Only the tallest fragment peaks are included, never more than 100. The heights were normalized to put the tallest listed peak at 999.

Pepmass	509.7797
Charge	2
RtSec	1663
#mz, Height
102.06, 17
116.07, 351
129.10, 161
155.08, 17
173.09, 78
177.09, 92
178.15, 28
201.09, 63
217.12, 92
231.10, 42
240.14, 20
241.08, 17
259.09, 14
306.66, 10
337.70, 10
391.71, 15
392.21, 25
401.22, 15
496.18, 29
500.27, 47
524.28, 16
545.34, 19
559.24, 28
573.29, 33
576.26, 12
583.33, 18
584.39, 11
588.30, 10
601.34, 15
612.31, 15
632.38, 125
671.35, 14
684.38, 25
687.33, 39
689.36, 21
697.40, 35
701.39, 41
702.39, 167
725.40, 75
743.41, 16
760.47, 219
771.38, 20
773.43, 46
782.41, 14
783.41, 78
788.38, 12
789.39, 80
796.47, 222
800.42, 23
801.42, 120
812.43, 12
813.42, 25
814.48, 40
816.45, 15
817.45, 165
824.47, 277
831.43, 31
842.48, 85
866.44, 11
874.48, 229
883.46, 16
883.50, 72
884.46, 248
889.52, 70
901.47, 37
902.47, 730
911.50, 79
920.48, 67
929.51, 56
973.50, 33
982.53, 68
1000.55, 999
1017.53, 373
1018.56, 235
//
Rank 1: EEKSRLVSA [99%]
Elemental formula: C42H75N13O16 | Intensity explained: 22% | Cleavages seen: 7 of 8 | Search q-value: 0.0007 | Protein match: Glutamate decarboxylase 1 (GAD1, Q99259)
Explained peaks: 824.47 = b7-H2O, 1018.56 = precursor, 760.47 = y7, 632.38 = y6, 177.09 = y2, 842.48 = b7, 911.50 = b8-H2O, 725.40 = b6-H2O, 889.52 = y8, 929.51 = b8, 231.10 = a2, 814.48 = a7, 545.34 = y5, 102.06 = a1, 241.08 = b2-H2O, 743.41 = b6, 612.31 = b5-H2O, 259.09 = b2, 306.66 = b5-H2O^2+

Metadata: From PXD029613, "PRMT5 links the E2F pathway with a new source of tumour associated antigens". Sample origin: Homo sapiens. Experimental condition: strain: HCT116; material: colon cancer cells. No enzymatic digestion preceded the measurement of these peptides. Instrument of acquisition: Orbitrap Fusion Lumos.